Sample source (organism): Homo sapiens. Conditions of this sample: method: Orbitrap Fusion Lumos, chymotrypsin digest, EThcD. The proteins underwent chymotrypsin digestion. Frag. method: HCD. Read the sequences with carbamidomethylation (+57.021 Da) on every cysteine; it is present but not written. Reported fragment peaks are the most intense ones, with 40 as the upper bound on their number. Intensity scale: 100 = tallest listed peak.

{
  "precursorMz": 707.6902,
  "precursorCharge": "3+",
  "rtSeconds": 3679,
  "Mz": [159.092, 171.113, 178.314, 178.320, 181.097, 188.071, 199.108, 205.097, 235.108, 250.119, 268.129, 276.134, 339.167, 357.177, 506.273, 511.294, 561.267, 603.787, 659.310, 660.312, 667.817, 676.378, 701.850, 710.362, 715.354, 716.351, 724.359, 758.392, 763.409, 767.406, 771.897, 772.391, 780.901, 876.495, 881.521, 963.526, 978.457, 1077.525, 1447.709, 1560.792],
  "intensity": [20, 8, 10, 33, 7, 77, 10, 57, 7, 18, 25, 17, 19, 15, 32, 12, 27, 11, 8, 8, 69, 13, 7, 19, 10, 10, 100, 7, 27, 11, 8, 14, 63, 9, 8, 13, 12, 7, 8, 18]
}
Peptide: KHTTCNHVVEQLLPTSAW, 0.90
Mods: only the fixed ones
Molecular formula: C93H145N27O28S
Monoisotopic mass: 2120.0473 Da
Error: +0.7 ppm
Bonds covered: 8 of 17
Organism: Homo sapiens
Cleavage: one end was not made by the enzyme
Fragment assignments: b12²⁺ = 724.359; b11²⁺ = 667.817; b13²⁺ = 780.901; y1 = 205.097; y5 = 561.267; imm. W = 159.092; internal VEQ-H2O = 339.167; b13 = 1560.792; y2 = 276.134; internal VEQ = 357.177; b13-NH3²⁺ = 772.391; b8 = 978.457; b10²⁺ = 603.787; internal PT = 199.108; b12-H2O²⁺ = 715.354; b13-H2O²⁺ = 771.897; internal PT-CO = 171.113; b11-NH3²⁺ = 659.310; b12 = 1447.709; internal PT-H2O = 181.097; b9 = 1077.525